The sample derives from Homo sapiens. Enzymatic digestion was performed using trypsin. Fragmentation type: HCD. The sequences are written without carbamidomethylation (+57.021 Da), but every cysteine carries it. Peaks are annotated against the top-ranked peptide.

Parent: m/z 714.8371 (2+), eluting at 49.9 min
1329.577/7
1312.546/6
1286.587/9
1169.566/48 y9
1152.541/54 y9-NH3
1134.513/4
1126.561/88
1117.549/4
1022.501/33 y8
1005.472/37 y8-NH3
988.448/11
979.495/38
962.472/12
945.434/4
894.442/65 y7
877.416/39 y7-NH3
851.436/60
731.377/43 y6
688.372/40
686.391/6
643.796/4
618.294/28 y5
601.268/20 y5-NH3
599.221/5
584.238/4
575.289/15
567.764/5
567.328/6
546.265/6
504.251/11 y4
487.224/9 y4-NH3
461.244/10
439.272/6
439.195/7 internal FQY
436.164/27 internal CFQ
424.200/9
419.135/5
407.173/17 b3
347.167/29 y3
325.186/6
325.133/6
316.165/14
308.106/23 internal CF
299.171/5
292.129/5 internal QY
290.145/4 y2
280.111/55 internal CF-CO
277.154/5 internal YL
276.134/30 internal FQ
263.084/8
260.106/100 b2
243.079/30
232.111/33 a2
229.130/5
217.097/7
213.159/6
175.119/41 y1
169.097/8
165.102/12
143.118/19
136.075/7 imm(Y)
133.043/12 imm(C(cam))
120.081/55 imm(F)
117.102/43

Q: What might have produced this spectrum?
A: VCFQYLNR[Deamidated]GDR (confident)

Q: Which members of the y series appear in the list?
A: y1, y2, y3, y4, y5, y6, y7, y8 and y9.